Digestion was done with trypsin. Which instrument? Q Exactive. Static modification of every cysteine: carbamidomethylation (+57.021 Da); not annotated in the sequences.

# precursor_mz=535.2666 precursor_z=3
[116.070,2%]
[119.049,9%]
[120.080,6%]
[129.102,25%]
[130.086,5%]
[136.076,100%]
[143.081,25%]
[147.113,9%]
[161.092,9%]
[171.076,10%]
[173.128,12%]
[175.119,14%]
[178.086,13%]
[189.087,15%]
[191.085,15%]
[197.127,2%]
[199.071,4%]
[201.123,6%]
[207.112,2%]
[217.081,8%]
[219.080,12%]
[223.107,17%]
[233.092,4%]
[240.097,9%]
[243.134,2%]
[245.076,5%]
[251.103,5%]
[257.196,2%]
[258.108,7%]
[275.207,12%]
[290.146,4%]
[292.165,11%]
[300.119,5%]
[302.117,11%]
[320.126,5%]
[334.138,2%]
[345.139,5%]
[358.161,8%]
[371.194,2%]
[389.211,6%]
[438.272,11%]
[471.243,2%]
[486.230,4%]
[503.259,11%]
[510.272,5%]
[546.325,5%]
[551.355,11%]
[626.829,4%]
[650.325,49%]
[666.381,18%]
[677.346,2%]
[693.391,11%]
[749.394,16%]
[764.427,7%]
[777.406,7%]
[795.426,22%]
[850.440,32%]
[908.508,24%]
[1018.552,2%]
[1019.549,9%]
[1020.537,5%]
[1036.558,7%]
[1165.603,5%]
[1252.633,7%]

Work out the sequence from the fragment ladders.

Given a precursor m/z of 535.2666 and a charge of 3+, the neutral mass equals 1602.778 Da.

For the y series, read from the C-terminus and start from water plus a proton (19.018):
y1 147.113: +128.095 = K
y2 275.207: +128.094 = K
y3 438.272: +163.065 = Y
y4 551.355: +113.083 = L/I
y5 666.381: +115.026 = D
y6 795.426: +129.045 = E
y7 908.508: +113.082 = L/I
y8 1036.558: +128.050 = Q
y9 1165.603: +129.045 = E
y10 1252.633: +87.030 = S
Going from the last y ion to the whole peptide (MH+): 351.15 = a stretch of undetermined residues

What the steps support is {351.15}SEQLEDLYKK; they leave the rest open. Mass does not tell L from I, so L stands for either.

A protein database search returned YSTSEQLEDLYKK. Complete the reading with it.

The gap of 351.15 is YST, calculated 351.143.
Calculated mass 1602.778 Da; observed 1602.778 Da.

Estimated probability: 99%
Marked peaks: y1-H2O 129.10 | y1-NH3 130.09 | imm. Y 136.08 | y1 147.11 | int ST-CO 161.09 | int ST-H2O 171.08 | int ST 189.09 | int SE-H2O 199.07 | int SE 217.08 | a2 223.11 | b2-H2O 233.09 | int EQ-H2O 240.10 | int LE 243.13 | int ED 245.08 | b2 251.10 | y2-H2O 257.20 | int EQ 258.11 | y2 275.21 | int YK 292.17 | b3-H2O 334.14 | int SEQ 345.14 | int LED 358.16 | int EQL 371.19 | y6-H2O^2 389.21 | y3 438.27 | int LEDL 471.24 | y8-NH3^2 510.27 | y4 551.36 | y10^2 626.83 | y5 666.38 | y11^2 677.35 | y6-H2O 777.41 | y6 795.43 | y7 908.51 | y8-H2O 1018.55 | y8-NH3 1019.55 | y8 1036.56 | y9 1165.60 | y10 1252.63